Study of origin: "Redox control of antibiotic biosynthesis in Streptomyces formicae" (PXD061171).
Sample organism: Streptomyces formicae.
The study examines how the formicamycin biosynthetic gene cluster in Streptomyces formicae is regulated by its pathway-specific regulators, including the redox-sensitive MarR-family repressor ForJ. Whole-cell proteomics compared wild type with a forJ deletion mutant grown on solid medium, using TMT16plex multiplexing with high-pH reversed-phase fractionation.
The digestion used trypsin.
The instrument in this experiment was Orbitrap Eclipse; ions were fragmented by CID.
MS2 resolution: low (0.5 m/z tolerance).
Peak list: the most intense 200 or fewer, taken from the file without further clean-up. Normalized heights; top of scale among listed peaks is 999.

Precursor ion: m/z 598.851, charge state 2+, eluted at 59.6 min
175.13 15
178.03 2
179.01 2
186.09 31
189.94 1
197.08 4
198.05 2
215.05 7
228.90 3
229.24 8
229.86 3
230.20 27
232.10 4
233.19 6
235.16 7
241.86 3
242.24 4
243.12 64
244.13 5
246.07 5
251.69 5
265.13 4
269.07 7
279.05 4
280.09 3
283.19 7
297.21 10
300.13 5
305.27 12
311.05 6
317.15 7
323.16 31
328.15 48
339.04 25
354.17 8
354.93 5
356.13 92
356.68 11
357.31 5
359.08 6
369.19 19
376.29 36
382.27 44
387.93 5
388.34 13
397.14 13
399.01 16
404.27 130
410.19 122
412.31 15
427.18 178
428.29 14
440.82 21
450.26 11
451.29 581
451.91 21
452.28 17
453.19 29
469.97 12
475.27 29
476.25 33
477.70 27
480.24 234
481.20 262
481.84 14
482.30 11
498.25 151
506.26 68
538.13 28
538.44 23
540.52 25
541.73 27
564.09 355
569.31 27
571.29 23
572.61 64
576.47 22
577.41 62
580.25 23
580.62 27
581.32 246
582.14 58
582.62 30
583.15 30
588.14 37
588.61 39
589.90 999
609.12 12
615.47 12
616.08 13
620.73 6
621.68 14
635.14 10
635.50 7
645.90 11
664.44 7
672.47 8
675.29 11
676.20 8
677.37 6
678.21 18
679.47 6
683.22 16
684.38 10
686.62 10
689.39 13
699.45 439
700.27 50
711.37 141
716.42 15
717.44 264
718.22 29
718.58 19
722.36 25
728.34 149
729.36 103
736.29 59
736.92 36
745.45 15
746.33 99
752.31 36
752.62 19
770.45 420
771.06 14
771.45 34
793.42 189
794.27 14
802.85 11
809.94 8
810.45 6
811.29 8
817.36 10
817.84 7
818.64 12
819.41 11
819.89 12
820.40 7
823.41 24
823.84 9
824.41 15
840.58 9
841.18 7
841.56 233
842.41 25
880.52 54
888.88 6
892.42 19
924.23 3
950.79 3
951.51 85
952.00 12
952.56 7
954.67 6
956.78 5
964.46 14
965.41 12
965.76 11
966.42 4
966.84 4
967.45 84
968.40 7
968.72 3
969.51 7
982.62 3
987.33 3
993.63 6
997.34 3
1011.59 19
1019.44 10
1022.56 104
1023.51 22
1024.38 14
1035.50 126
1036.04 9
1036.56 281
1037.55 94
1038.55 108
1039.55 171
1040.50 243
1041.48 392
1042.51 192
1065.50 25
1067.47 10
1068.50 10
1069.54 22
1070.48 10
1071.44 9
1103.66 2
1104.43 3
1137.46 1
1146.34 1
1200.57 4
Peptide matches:
#1 (tmtpro)-VALEYAAR, 0.99
Monoisotopic mass: 1195.6886 Da
Matched intensity: 27%
Taxon: Streptomyces formicae
Observed mass: 1195.687 Da
Order taken from the database: L3-E4
Peak labels: a1 = 376.29, b1 = 404.27, b2 = 475.27, y4 = 480.24, parent-H2O(2+) = 589.90, b4-H2O = 699.45, b4-H2O isotope = 700.27, b4 = 717.44, y6 = 722.36, y7 = 793.42, y7 isotope = 794.27, b5 = 880.52, b6 = 951.51, b7 = 1022.56, b7 isotope = 1023.51